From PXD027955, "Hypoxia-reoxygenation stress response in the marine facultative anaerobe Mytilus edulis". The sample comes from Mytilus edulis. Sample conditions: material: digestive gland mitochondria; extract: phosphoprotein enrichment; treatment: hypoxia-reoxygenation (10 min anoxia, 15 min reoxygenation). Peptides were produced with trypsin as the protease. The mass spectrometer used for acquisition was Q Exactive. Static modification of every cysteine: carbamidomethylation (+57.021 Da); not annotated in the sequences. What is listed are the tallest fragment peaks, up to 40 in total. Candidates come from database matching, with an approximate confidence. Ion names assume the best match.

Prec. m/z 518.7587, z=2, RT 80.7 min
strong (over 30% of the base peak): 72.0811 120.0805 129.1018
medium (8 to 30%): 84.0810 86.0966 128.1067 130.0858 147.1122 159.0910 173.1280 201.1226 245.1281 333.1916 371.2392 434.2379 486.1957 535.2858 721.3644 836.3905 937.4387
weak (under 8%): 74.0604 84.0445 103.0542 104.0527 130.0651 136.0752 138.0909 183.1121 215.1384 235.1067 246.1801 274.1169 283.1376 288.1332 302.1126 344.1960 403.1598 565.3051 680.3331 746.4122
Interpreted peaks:
147.1122 → y1 +K
333.1916 → y2 +W
434.2379 → y3 +T
535.2858 → y4 +T
721.3644 → y5 +W
836.3905 → y6 +D
937.4387 → y7 +T
201.1226 → b2 +VT
129.1018 → y1-H2O
130.0858 → y1-NH3
183.1121 → b2-H2O
173.1280 → a2
274.1169 → internal DW-CO
288.1332 → internal WT
302.1126 → internal DW
403.1598 → internal TDW
72.0811 → imm V
74.0604 → imm T
84.0810 → imm K-NH3
159.0910 → imm W
Leading candidate: VTDWTTWK - 99%
Elemental formula: C49H69N11O14 | Monoisotopic mass: 1035.5025 Da | Mass error: +0.3 ppm | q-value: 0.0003 | Precursor neutral mass: 1035.503 Da | Residues the ladder does not order: none